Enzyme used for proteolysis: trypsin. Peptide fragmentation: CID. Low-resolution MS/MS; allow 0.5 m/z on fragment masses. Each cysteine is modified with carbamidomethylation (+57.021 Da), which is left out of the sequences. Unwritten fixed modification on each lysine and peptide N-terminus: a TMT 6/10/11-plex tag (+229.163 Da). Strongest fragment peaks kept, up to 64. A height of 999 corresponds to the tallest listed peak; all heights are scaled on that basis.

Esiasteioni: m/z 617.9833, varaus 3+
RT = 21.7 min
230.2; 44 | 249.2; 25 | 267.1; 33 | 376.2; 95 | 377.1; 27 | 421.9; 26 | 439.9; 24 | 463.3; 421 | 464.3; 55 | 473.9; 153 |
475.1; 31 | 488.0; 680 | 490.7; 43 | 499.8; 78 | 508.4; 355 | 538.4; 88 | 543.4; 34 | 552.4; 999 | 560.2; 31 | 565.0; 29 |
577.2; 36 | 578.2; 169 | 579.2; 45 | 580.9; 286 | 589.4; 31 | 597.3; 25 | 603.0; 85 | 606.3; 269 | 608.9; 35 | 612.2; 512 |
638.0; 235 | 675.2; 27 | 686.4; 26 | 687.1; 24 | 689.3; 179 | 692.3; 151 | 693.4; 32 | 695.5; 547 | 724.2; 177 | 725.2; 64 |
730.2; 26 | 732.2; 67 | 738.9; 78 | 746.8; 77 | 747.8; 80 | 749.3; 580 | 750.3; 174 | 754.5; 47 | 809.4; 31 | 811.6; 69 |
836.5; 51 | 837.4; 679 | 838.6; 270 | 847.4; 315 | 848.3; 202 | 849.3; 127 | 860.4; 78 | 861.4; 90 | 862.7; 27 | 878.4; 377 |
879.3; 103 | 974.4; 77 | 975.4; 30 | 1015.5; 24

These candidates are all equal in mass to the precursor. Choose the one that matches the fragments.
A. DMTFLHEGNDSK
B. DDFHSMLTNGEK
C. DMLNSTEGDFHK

Candidate A, DMTFLHEGNDSK. Counting the matched b and y ions gives 22 for A, 4 for B and 5 for C.

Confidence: almost certain, 99%
What each peak is:
mz,ion
376.2,y1
377.1,y1 13C
439.9,y6++
463.3,y2
464.3,y2 13C
488.0,b6++
508.4,y7++
552.4,b7++
565.0,y8++
577.2,b3
578.2,y3
579.2,y3 13C
580.9,b8++
612.2,p-H2O+++
638.0,b9++
689.3,y10++
692.3,y4
693.4,y4 13C
695.5,b10++
724.2,b4
725.2,b4 13C
738.9,b11++
749.3,y5
750.3,y5 13C
754.5,y11++
809.4,a5
837.4,b5
838.6,b5 13C
860.4,y6-H2O
878.4,y6
879.3,y6 13C
974.4,b6
975.4,b6 13C
1015.5,y7